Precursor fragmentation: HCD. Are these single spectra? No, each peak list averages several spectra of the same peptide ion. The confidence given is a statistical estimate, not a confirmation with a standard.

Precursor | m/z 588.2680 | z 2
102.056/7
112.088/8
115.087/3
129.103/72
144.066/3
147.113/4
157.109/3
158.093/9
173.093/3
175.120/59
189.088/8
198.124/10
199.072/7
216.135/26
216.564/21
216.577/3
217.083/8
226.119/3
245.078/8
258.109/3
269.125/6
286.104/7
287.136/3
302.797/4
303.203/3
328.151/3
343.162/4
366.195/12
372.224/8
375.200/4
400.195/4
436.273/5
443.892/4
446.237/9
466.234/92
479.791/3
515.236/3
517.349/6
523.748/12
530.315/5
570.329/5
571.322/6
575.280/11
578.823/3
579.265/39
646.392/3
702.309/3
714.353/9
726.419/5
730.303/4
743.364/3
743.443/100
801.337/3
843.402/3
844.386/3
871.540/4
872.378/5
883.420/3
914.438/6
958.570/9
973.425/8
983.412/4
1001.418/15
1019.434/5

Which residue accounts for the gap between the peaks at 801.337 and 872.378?
A difference of 71.041 is observed; it matches alanine (A), residue mass 71.037.

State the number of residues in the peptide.
10 residues.

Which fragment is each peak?
a1 102.056
imm(R-NH3) 112.088
y1-H2O 157.109
y1-NH3 158.093
y1 175.120
a2 217.083
b2 245.078
y2-NH3 287.136
y6 2+ 366.195
y3 375.200
y4 446.237
y8 2+ 466.234
y9-NH3 2+ 515.236
y9 2+ 523.748
y5 575.280
p-H2O 2+ 579.265
a6 702.309
y6-NH3 714.353
b6 730.303
b7 801.337
y7-NH3 843.402
a8 844.386
b8 872.378
y8-NH3 914.438
a9 973.425
b9-H2O 983.412
b9 1001.418

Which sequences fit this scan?
  EDAEREAAER (99%)

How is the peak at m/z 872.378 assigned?
m/z 872.378 is identified as b8, representing the first 8 residues (EDAEREAA), charge 1+.

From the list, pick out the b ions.
b2, b6, b7, b8 and b9.

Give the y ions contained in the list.
y1, y3, y4, y5, y6, y8 and y9.